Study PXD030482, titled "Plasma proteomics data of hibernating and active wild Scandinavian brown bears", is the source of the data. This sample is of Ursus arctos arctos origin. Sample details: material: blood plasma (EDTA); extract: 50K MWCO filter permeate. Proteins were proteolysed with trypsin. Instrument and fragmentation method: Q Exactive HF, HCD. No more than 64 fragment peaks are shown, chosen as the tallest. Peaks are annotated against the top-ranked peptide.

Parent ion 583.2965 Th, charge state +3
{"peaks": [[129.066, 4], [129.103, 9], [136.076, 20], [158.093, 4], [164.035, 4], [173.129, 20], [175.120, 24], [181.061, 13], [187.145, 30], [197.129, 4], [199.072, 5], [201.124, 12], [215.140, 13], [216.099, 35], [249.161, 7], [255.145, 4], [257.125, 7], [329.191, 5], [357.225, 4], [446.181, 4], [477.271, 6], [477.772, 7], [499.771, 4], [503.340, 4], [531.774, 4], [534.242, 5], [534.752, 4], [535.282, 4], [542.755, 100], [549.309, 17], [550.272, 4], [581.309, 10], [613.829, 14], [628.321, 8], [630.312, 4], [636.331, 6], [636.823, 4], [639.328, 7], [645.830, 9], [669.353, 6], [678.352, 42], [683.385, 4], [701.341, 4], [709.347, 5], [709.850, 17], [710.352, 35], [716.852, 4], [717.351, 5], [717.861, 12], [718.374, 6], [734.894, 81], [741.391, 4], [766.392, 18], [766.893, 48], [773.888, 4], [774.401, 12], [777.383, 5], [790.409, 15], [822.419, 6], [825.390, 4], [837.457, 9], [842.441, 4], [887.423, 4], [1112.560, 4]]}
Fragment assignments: y1 +R 175.120 | y4 +EVM[+15.9949] 550.272 | y8++ 531.774 | y9++ +V 581.309 | y10++ +E 645.830 | y11++ +E 710.352 | y12++ +L 766.893 | b2 +SQ 216.099 | b7 842.441 | y1-NH3 158.093 | y3-CH4SO 357.225 | y8-CH4SO++ 499.771 | y9-CH4SO++ 549.309 | y10-CH4SO++ 613.829 | y10-H2O++ 636.823 | y11-CH4SO++ 678.352 | y11-H2O++ 701.341 | y12-CH4SO++ 734.894 | b2-NH3 199.072
Peptide: SQLEEVREQVEVM[+15.9949]R
P(correct): 99%
Modifications: oxidation on M13 | Calculated mass: 1746.8570 Da | Explained intensity: 44% | Bonds covered: 8 of 13